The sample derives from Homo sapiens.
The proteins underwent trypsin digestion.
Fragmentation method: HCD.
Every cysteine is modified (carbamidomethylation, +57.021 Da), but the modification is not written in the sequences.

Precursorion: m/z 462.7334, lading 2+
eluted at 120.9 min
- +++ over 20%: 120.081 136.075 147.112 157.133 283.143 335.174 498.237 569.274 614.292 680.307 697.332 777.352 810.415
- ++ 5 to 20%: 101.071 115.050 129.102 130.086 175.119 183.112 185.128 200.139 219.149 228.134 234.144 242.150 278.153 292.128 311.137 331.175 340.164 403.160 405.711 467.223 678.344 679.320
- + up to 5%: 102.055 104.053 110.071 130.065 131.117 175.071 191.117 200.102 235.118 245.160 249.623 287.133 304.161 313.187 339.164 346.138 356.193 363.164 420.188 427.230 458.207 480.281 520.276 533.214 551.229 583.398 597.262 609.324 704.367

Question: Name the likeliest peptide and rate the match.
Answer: (carb)-AIQAYGMK (prob. 99%)

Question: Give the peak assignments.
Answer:
* 101.07 = Imm-Q
* 104.05 = Imm-M
* 115.05 = b1
* 129.10 = y1-H2O
* 130.09 = y1-NH3
* 136.08 = Imm-Y
* 147.11 = y1
* 200.10 = int QA
* 200.14 = a2
* 228.13 = b2
* 242.15 = int IQ
* 249.62 = y4++
* 278.15 = y2
* 292.13 = int AYG
* 313.19 = int IQA
* 335.17 = y3
* 339.16 = b3-NH3
* 356.19 = b3
* 363.16 = int QAY
* 405.71 = y7++
* 420.19 = int QAYG
* 427.23 = b4
* 498.24 = y4
* 569.27 = y5
* 680.31 = y6-NH3
* 697.33 = y6
* 810.42 = y7

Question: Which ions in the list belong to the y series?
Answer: y1, y2, y3, y4, y5, y6 and y7.

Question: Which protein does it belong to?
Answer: Calponin-3 (CNN3, Q15417), residues 92 to 99.

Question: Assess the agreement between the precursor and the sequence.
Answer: The mass error is -1.3 ppm, as the calculated m/z is 462.7340.